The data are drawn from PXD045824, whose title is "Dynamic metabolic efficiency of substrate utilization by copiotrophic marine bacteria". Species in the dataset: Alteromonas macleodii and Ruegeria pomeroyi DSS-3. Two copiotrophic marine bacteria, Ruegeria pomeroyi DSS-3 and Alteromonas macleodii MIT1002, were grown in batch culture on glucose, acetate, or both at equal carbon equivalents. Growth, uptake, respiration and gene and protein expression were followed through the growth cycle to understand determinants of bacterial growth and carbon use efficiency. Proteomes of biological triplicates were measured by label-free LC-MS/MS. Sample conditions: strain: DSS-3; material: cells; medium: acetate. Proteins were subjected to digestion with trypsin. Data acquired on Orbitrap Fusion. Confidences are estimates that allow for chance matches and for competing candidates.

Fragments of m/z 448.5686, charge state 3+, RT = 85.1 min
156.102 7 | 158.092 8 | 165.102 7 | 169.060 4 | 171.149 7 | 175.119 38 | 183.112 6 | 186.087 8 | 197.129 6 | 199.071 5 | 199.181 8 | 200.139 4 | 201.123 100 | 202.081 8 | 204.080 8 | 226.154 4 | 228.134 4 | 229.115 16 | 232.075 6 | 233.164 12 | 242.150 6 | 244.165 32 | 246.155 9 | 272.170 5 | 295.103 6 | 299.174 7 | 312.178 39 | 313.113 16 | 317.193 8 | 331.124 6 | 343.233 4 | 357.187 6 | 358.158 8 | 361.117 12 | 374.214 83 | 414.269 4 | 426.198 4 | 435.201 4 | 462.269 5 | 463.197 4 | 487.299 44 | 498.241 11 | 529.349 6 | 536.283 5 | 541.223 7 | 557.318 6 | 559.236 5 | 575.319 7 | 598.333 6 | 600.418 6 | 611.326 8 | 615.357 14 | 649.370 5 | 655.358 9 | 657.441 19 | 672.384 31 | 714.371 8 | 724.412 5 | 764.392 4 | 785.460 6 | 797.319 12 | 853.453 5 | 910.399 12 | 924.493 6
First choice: DIESNLGQLGAAR [99%]
Modifications: none
Cleavages seen: 10 of 12
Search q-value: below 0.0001
Protein: FMN-dependent alpha-hydroxy acid dehydrogenase family protein (SPO1172, Q5LU86)
Species: Ruegeria pomeroyi
Annotation: {"y1-17": 158.092, "y1": 175.119, "GQ internal": 186.087, "NL-28 internal": 200.139, "a2": 201.123, "SN internal": 202.081, "NL internal": 228.134, "b2": 229.115, "QL internal": 242.150, "y2": 246.155, "ESN-18 internal": 313.113, "y3": 317.193, "ESN internal": 331.124, "y4-17": 357.187, "b3": 358.158, "y4": 374.214, "y5": 487.299, "b5-18": 541.223, "b5": 559.236, "y6-17": 598.333, "y6": 615.357, "y7-17": 655.358, "y7": 672.384, "y8": 785.460}